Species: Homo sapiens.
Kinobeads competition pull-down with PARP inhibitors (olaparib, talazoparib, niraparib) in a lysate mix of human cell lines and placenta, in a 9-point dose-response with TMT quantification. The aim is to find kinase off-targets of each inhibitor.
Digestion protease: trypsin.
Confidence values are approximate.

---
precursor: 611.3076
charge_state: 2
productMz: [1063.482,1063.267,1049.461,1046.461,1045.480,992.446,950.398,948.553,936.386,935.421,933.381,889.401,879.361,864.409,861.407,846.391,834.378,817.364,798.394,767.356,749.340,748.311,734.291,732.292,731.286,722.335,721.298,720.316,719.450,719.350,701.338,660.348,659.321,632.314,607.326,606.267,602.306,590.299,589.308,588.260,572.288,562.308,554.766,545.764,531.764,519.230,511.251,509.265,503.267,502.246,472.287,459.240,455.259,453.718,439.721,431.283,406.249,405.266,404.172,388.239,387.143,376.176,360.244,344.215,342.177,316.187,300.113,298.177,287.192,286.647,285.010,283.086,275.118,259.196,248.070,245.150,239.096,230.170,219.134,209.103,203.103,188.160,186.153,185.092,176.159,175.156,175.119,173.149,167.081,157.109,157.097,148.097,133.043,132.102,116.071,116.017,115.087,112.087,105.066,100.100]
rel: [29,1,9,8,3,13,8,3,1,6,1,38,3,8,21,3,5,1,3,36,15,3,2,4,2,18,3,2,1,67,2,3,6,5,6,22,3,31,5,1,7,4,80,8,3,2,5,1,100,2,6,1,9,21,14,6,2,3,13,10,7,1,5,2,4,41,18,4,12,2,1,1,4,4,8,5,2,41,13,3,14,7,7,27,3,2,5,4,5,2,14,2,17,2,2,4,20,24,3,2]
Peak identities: 112.087 is Imm-R-NH3 | 132.102 is y1 | 133.043 is Imm-C(cam) | 219.134 is y2 | 230.170 is tag ion | 259.196 is a1 | 287.192 is b1 | 298.177 is y3-H2O | 316.187 is y3 | 360.244 is a2 | 388.239 is b2 | 404.172 is int SC[Carbamidomethyl]R | 453.718 is b6(2+) | 455.259 is y4-NH3 | 472.287 is y4 | 502.246 is b7(2+) | 503.267 is b3 | 545.764 is b8(2+) | 572.288 is b4-H2O | 590.299 is b4 | 602.306 is parent-H2O(2+) | 632.314 is y5 | 701.338 is y6-H2O | 719.350 is y6 | 834.378 is y7 | 889.401 is b6-NH3 | 935.421 is y8
Shortlist:
  [TMT6plex]-GTDSC[Carbamidomethyl]RPSL, 0.99
Chemical formula: C46[13C]4H85N14[15N]O18S
Theoretical neutral mass: 1220.6022 Da
Error: -1.3 ppm
Backbone bonds with an ion: 8 of 8
Protein: Serine/threonine-protein kinase Nek9 (NEK9, Q8TD19)
Position in protein: 971-979
Precursor neutral mass: 1220.601 Da
Specificity: one end was not made by the enzyme
Order not shown by the fragments: none